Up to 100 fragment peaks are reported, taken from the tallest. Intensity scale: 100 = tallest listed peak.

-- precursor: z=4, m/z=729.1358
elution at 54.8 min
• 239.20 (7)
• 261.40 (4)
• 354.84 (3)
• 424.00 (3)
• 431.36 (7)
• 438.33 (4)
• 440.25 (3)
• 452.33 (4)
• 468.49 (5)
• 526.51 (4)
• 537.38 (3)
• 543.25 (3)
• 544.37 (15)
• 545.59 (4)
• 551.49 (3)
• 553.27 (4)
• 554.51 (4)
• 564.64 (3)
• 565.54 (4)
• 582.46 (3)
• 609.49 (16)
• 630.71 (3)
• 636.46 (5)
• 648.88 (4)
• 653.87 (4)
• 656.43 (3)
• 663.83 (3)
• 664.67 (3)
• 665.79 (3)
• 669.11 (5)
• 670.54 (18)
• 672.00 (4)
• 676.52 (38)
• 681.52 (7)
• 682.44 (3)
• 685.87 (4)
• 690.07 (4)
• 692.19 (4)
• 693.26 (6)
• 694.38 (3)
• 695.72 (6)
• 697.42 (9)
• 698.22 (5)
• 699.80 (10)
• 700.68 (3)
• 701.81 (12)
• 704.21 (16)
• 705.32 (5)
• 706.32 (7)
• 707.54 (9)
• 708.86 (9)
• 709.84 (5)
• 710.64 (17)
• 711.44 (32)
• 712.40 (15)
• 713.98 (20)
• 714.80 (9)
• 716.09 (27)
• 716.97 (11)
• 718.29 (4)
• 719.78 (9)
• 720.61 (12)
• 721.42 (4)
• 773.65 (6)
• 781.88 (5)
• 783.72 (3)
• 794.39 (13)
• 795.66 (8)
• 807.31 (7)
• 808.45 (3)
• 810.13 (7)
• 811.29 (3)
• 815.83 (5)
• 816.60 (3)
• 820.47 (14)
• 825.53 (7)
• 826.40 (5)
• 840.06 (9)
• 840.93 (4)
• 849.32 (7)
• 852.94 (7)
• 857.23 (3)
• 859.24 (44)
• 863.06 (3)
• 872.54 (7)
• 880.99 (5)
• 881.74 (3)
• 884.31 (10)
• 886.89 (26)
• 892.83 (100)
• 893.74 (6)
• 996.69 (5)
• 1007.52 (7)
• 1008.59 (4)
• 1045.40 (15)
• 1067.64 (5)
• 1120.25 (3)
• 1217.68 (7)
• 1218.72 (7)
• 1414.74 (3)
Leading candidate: THTEQNNPPKPQKPVPLNVLQDQYK (high)
Modified residues: none
Chemical formula: C129H205N37O40
Calculated mass: 2912.5145 Da
Precursor error: -0.1 ppm
Share of listed intensity explained: 38%
Cleavages seen: 11 of 24
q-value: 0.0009
From protein: Transcription regulatory protein SNF2 (SNF2, P22082)
Species: Saccharomyces cerevisiae
Observed mass: 2912.514 Da
Ion assignments:
mz,ion
892.83,y23+++
859.24,y22+++
711.44,b6
609.49,y10++
712.40,b6 isotope
1045.40,y18++
794.39,y6
884.31,y15++
707.54,y12++ or b19+++
697.42,y18+++
840.06,b15-H2O++
1217.68,y10
1007.52,y8
239.20,b2
807.31,b7-H2O
693.26,b6-H2O
996.69,y17++
1008.59,y8 isotope
553.27,y4
438.33,y3
808.45,b7-H2O isotope
694.38,b6-H2O isotope

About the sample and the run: Species: Saccharomyces cerevisiae. Sample details: material: mother cells; treatment: alpha-factor synchronization; time: one cell cycle after G1 release; fraction: fraction 21. Proteolysis was carried out with trypsin. The mass spectrometer used for acquisition was LTQ Orbitrap. The fragment scans are low resolution (about ±0.5 m/z).